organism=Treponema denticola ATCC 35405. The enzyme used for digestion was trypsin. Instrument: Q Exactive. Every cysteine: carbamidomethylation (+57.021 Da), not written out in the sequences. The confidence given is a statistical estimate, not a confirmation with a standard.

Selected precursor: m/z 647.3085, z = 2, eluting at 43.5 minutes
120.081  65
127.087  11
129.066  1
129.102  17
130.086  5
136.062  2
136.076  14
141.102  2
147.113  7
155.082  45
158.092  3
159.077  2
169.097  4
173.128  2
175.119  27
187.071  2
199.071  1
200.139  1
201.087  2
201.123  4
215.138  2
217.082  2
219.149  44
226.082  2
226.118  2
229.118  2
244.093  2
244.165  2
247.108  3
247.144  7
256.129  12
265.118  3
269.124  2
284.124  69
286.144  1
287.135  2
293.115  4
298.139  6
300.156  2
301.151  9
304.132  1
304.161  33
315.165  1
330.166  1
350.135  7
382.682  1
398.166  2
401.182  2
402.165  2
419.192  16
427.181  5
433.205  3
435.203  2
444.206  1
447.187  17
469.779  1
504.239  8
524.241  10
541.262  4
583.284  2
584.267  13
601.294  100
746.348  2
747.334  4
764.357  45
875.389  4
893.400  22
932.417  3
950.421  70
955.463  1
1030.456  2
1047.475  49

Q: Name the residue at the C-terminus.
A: The residue is arginine (R).

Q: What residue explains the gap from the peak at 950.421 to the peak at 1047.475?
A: Subtraction gives 97.054, which matches the residue mass of proline (P) (97.053).

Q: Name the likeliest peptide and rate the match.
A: FVPGEYPAEER (confidence 0.99)

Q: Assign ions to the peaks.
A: 120.081 is immonium F, 127.087 is internal-PG-CO, 136.076 is immonium Y, 141.102 is internal-PA-CO, 155.082 is internal-PG, 158.092 is y1-NH3, 159.077 is internal-GE-CO, 169.097 is internal-PA, 175.119 is y1, 187.071 is internal-GE, 201.087 is internal-AE, 219.149 is a2, 247.144 is b2, 265.118 is internal-EY-CO, 284.124 is internal-PGE, 287.135 is y2-NH3, 293.115 is internal-EY, 298.139 is internal-PAE, 301.151 is y5 2+, 304.161 is y2, 350.135 is internal-GEY, 382.682 is y6 2+, 427.181 is internal-PAEE, 433.205 is y3, 447.187 is internal-PGEY, 504.239 is y4, 524.241 is y9 2+, 583.284 is y5-H2O, 584.267 is y5-NH3, 601.294 is y5, 746.348 is y6-H2O, 747.334 is y6-NH3, 764.357 is y6, 875.389 is y7-H2O, 893.400 is y7, 932.417 is y8-H2O, 950.421 is y8, 1030.456 is y9-NH3, 1047.475 is y9

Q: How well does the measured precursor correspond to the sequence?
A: The m/z calculates to 647.3091, so the error is -1.0 ppm.

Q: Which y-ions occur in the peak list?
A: y1, y2, y3, y4, y5, y6, y7, y8 and y9.

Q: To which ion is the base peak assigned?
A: m/z 601.294 is labelled y5, which refers to the last 5 residues (PAEER), charge 1+.